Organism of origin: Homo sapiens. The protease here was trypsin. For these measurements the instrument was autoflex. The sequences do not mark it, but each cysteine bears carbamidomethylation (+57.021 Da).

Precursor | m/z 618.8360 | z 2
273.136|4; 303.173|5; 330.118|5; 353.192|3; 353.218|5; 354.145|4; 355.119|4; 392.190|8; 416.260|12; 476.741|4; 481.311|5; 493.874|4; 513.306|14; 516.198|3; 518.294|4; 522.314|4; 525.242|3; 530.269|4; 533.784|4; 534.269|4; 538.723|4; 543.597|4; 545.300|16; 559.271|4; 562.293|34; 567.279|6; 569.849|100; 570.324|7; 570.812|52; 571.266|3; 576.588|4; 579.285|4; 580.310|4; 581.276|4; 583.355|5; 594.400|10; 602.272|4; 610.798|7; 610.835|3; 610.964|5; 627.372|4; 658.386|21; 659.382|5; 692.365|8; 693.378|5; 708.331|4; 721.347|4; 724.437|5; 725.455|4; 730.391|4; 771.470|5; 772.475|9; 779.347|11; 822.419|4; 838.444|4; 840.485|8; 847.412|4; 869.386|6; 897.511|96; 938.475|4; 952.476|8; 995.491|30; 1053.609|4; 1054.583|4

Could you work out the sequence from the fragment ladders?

A neutral mass of 1235.657 Da follows from the precursor at m/z 618.8360 with charge 2+.

y series, read from the C-terminus, starting from water plus a proton (19.018):
y2 303.173: +284.155 = a gap that fits Q + R (order open)
y3 416.260: +113.087 = L/I
y4 545.300: +129.040 = E
y5 658.386: +113.086 = L/I
y6 771.470: +113.084 = L/I
y7 938.475: +167.005 = S(+79.97)
y8 995.491: +57.016 = G
Final y -> MH+: 241.17 = a gap that fits K + L/I (order open)

b series, read from the N-terminus, starting from a proton (1.007):
b? 579.285: +578.278 = a stretch that the mass alone does not identify
b? 692.365: +113.080 = L/I

From these steps alone: {241.17}GS[Phospho]LLEL{284.155}. I and L are not distinguished.

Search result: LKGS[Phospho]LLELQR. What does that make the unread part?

241.17: LK, 241.179 by calculation
284.155: QR, 284.160 by calculation
The whole peptide comes to 1235.664 Da, against 1235.657 measured.

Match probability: 99%
Assigned peaks: 303.173 is y2; 416.260 is y3; 545.300 is y4; 658.386 is y5; 771.470 is y6; 938.475 is y7; 995.491 is y8; 562.293 is y9++; 579.285 is b5; 692.365 is b6; 840.485 is y7-H3PO4; 897.511 is y8-H3PO4; 513.306 is y9-H3PO4++; 481.311 is b5-H3PO4; 594.400 is b6-H3PO4; 569.849 is parent-H3PO4++